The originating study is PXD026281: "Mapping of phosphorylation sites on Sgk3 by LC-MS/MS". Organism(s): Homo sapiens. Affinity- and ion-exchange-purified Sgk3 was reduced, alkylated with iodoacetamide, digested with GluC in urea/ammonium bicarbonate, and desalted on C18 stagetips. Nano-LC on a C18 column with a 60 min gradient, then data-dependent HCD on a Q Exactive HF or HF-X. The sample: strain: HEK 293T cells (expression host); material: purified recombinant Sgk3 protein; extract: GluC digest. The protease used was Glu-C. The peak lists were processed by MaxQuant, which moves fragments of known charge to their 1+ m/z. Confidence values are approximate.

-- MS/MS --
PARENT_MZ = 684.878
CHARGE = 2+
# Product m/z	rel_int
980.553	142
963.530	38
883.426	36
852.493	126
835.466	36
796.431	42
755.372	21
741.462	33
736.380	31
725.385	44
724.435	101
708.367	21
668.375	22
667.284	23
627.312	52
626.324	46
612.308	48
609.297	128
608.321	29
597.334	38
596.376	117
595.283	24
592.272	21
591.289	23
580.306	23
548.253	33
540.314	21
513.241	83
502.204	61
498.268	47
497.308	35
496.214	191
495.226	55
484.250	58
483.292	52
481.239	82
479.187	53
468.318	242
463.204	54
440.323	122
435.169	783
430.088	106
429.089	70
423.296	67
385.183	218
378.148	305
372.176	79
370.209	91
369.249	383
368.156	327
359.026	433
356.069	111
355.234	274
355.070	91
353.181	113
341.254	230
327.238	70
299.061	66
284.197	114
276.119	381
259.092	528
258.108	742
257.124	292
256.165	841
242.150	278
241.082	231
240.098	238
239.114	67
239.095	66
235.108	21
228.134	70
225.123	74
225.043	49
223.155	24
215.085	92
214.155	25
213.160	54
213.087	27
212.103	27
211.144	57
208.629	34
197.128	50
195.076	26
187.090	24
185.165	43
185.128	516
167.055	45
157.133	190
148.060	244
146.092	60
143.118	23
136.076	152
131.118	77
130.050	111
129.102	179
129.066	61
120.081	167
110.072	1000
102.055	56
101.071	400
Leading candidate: LAALVQQQQLQE
Estimated probability: 99%
Next best: none
Formula: C59H101N17O20
Calculated monoisotopic mass: 1367.7409 Da
Cleavages seen: 10 of 11
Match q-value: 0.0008
Protein's organism: Homo sapiens
Measured neutral mass: 1367.741 Da
Peak assignments:
ion	m/z
Q immonium	101.071
E immonium	102.055
y1-H2O	130.050
y1	148.060
a2	157.133
b2	185.128
b3	256.165
y2-H2O	258.108
y2-NH3	259.092
y2	276.119
ALV internal	284.197
a4	341.254
AALV internal	355.234
b4	369.249
QQL internal	370.209
y3-NH3	372.176
QQQ internal	385.183
a5	440.323
b5	468.318
VQQQ internal	484.250
QQQL internal	498.268
QQQQ internal	513.241
b6	596.376
y5-H2O	627.312
b7	724.435
y6-H2O	755.372
b8-NH3	835.466
b8	852.493
y7-H2O	883.426
b9-NH3	963.530
b9	980.553